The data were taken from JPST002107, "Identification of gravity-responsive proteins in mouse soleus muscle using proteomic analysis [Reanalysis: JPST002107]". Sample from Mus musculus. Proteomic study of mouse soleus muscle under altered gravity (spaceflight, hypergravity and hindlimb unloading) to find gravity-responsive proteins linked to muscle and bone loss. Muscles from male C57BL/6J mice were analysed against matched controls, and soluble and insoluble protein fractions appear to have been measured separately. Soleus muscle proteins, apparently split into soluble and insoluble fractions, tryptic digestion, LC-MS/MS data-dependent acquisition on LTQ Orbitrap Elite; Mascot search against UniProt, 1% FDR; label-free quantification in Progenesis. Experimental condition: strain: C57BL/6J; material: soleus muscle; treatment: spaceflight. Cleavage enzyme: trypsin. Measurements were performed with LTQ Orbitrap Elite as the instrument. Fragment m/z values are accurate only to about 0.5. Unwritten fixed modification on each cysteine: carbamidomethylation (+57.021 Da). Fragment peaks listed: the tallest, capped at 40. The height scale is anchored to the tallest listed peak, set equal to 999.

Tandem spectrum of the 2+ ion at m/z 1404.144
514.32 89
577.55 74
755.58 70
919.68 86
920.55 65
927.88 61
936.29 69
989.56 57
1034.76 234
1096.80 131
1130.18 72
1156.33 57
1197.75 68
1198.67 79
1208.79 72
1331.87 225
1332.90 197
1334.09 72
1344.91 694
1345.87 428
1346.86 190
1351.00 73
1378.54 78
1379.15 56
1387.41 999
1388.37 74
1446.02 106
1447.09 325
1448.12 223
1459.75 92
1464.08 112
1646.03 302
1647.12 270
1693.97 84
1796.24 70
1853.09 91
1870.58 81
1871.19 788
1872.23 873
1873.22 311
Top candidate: QVIGTGSFFPKGEDFYCVTCHETK, probability 90%
Elemental formula: C125H183N31O39S2
Theoretical neutral mass: 2806.2731 Da
Matched intensity: 61%
Source protein: Four and a half LIM domains protein 1 (Fhl1, P97447)
Taxon: Mus musculus
Residues whose order the peaks leave open: Q1-F9, P10-K11, G12-E13, Y16-C20, H21-K24
Peak assignments:
514.32 89 y4
577.55 74 ?
755.58 70 ?
919.68 86 b9-H2O
920.55 65 b9-H2O 13C
927.88 61 ?
936.29 69 y15²⁺
989.56 57 ?
1034.76 234 y8 or b10
1096.80 131 ?
1130.18 72 ?
1156.33 57 ?
1197.75 68 y9
1198.67 79 ?
1208.79 72 ?
1331.87 225 ?
1332.90 197 ?
1334.09 72 ?
1344.91 694 y10
1345.87 428 y10 13C
1346.86 190 ?
1351.00 73 ?
1378.54 78 ?
1379.15 56 ?
1387.41 999 ?
1388.37 74 ?
1446.02 106 b14-H2O
1447.09 325 b14-NH3
1448.12 223 b14-NH3 13C
1459.75 92 y11
1464.08 112 b14
1646.03 302 y13
1647.12 270 y13 13C
1693.97 84 ?
1796.24 70 ?
1853.09 91 y15-H2O
1870.58 81 ?
1871.19 788 y15
1872.23 873 y15 13C
1873.22 311 ?